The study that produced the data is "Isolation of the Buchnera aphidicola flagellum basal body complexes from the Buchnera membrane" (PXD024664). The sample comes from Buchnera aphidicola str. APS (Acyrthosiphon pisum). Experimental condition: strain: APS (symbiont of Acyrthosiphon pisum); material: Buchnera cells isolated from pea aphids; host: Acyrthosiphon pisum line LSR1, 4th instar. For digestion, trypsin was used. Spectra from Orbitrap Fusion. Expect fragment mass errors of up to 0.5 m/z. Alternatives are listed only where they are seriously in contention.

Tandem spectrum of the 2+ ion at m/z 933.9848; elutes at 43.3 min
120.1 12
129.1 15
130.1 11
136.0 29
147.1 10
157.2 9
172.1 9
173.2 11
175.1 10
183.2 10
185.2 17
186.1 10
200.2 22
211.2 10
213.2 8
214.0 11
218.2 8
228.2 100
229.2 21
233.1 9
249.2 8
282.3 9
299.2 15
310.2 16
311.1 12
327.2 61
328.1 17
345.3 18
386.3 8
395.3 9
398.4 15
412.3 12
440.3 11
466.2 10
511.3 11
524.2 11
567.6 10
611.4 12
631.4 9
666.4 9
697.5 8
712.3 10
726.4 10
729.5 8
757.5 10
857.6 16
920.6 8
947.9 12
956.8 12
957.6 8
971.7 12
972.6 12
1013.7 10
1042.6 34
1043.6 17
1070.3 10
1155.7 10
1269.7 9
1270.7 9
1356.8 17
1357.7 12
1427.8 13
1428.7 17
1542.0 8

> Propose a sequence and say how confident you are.
LNVIASNLANMDSTIYK, probability 99%

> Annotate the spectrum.
- 147.1: y1 +K
- 524.2: y4 +TIY
- 611.4: y5 +S
- 726.4: y6 +D
- 857.6: y7 +M
- 971.7: y8 +N
- 1042.6: y9 +A
- 1155.7: y10 +L
- 1269.7: y11 +N
- 1356.8: y12 +S
- 1427.8: y13 +A
- 228.2: b2 +LN
- 327.2: b3 +V
- 440.3: b4 +I
- 511.3: b5 +A
- 129.1: y1-H2O
- 211.2: b2-NH3
- 200.2: a2
- 299.2: a3
- 412.3: a4
- 310.2: y2 or b3-NH3
- 136.0: imm. Y
- 1043.6: y9 isotope
- 1270.7: y11 isotope
- 1357.7: y12 isotope

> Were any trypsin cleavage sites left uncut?
None.

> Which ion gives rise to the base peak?
The ion b2 accounts for m/z 228.2: the first 2 residues (LN), charge 1+.

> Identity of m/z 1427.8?
What appears at m/z 1427.8 is y13, namely the last 13 residues (ASNLANMDSTIYK), charge 1+.